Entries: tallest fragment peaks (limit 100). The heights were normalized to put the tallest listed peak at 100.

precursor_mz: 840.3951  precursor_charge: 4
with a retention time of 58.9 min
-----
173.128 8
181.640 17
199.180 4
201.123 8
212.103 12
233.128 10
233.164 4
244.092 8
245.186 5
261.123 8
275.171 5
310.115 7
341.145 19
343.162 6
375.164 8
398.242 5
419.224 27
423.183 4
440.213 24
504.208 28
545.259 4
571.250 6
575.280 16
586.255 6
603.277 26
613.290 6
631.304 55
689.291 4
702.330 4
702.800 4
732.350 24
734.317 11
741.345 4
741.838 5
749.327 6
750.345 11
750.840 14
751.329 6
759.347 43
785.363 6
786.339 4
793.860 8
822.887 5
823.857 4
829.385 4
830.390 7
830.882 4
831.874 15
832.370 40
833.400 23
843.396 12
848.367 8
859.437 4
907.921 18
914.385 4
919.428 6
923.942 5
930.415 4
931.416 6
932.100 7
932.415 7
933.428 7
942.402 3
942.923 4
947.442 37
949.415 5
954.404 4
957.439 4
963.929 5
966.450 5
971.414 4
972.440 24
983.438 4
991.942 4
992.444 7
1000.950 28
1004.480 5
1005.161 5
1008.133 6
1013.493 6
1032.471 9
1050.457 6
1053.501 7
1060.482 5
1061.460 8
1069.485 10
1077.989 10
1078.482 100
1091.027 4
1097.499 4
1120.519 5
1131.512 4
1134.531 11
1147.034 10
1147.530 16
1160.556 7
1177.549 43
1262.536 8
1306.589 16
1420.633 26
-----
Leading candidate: HGDPDNIVALGAHSDSVEEGPGINDDGSGTISLL
Confidence: fairly confident
Lower-ranked matches: -
Mods: none
Monoisotopic mass: 3357.5597 Da
Error: -2.5 ppm
Explained intensity: 20%
Backbone bonds with an ion: 14 of 33
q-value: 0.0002
Neutral mass: 3357.551 Da
Cleavage: one end was not made by the enzyme
Order not fixed by the main ion series: H1-D3, P4-I7, V8-A9, L10-A12, H13-D15, P21-G22, N24-D26, G27-S32
Labelled peaks:
| m/z | ion |
|---|---|
| 245.19 | y2+ |
| 310.12 | b3+ |
| 749.33 | b7+ |
| 375.16 | b7++ |
| 919.43 | b9+ |
| 1160.56 | b12+ |
| 750.35 | b15++ |
| 793.86 | b16++ |
| 843.40 | b17++ |
| 907.92 | b18++ |
| 972.44 | b19++ |
| 1000.95 | b20++ |
| 1077.99 | b22++ |
| 1134.53 | b23++ |
| 1306.59 | b26++ |
| 741.35 | b15-H2O++ |
| 741.84 | b15-NH3++ |
| 963.93 | b19-NH3++ |
| 991.94 | b20-H2O++ |
| 992.44 | b20-NH3++ |
| 1069.49 | b22-NH3++ |
| 750.84 | b15++ M+1 |

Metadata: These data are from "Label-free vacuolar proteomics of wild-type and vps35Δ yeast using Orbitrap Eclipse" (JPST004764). The sample under study is from Saccharomyces cerevisiae. Recorded for this sample: strain: BY4741; material: isolated vacuoles; genotype: vps35 deletion; time: stationary phase. The digestion used trypsin. The instrument was Orbitrap Eclipse, and the fragmentation method was HCD.